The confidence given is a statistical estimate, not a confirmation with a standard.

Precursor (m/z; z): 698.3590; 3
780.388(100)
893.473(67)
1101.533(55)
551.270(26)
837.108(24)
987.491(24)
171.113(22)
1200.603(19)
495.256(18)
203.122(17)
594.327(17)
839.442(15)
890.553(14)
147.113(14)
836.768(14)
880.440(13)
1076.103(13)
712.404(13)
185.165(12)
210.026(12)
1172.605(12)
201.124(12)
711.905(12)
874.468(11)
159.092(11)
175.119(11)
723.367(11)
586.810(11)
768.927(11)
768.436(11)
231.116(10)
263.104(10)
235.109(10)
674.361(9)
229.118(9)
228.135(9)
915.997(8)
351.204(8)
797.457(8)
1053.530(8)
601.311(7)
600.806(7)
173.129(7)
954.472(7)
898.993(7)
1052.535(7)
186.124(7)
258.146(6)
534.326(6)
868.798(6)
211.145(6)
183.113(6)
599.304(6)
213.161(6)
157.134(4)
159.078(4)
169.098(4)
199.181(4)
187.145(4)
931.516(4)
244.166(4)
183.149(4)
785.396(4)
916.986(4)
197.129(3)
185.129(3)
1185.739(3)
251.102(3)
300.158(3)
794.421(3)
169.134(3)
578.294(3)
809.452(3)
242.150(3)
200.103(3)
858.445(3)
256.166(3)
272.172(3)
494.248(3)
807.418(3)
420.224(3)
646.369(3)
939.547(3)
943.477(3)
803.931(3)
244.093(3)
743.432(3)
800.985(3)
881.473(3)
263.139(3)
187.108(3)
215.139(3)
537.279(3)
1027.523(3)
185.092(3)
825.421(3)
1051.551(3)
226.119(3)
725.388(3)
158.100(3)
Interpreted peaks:
mz,ion
780.388,y8
893.473,y9
1101.533,b10
551.270,b10(2+)
987.491,b9
171.113,int LG
1200.603,b11
495.256,y5
594.327,y6
147.113,y1
185.165,int VL-CO
1172.605,a11
201.124,int EV-CO
723.367,y7
263.104,b2
235.109,a2
674.361,b6
229.118,int EV
915.997,y18(2+)
351.204,y3
601.311,b11(2+) iso1
600.806,b11(2+)
213.161,int VL
197.129,int VP
300.158,int LGE
169.134,int VP-CO
858.445,b8
494.248,b9(2+)
420.224,y4-H2O
646.369,a6
244.093,int EN
185.092,int PS
First choice: FDGVRVPSENVLGEVGSGFK
Estimated confidence: 0.99
Modifications: none
Formula: C93H145N25O30
Monoisotopic mass: 2092.0589 Da
Precursor mass error: -1.8 ppm
Backbone bonds with an ion: 12 of 19
Protein match: Very long-chain specific acyl-CoA dehydrogenase, mitochondrial (ACADVL, P49748)
Organism: Homo sapiens
Observed mass: 2092.055 Da

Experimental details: Organism of origin: Homo sapiens. Recorded for this sample: material: lung tissue; clinical group: lung adenocarcinoma tumor; method: nanoLC-MS/MS, Q Exactive Plus, data-dependent, label-free. Fragmentation was done with HCD.